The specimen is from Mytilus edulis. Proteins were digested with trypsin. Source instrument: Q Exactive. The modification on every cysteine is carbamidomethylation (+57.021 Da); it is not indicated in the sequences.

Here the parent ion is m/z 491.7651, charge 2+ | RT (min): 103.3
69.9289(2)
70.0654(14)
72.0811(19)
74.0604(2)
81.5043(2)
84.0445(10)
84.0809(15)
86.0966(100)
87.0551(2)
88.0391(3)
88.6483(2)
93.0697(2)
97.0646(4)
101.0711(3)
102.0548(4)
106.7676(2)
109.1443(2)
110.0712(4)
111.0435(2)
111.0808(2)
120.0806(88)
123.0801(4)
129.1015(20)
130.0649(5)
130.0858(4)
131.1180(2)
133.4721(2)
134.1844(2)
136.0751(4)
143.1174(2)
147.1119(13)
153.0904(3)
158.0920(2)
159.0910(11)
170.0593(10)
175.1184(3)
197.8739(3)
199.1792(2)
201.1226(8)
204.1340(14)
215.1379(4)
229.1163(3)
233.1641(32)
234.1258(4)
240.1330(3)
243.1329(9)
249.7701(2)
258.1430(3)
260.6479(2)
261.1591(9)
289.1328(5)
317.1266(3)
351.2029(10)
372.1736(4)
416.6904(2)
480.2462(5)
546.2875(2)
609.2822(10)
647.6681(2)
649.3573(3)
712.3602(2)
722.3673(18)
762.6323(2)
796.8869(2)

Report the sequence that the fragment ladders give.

The precursor has m/z 491.7651 and charge 2+, which gives a neutral mass of 981.516 Da.

Stepping through the y ions from the C-terminus, beginning from water plus a proton (19.018):
y1 147.1119: +128.0941 = K
y2 204.1340: +57.0221 = G
y3 351.2029: +147.0689 = F
y4 480.2462: +129.0433 = E
y5 609.2822: +129.0360 = E
y6 722.3673: +113.0851 = L/I
Last y -> MH+ (whole peptide): 260.16 = a gap that could be F + L/I

What the steps support is (260.16 Da)LEEFGK; they leave the rest open. Read L as L or I.

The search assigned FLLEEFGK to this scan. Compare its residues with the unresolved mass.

The gap of 260.16 is FL, calculated 260.152.
Calculated mass 981.517 Da; observed 981.516 Da.

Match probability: 0.99
Labelled peaks: immonium E-H2O 84.0445 | immonium K-NH3 84.0809 | immonium L/I 86.0966 | immonium E 102.0548 | immonium F 120.0806 | y1-H2O 129.1015 | y1-NH3 130.0858 | y1 147.1119 | y2 204.1340 | LE-CO internal 215.1379 | a2 233.1641 | LE internal 243.1329 | b2 261.1591 | y3 351.2029 | LEE internal 372.1736 | y4 480.2462 | y5 609.2822 | y6 722.3673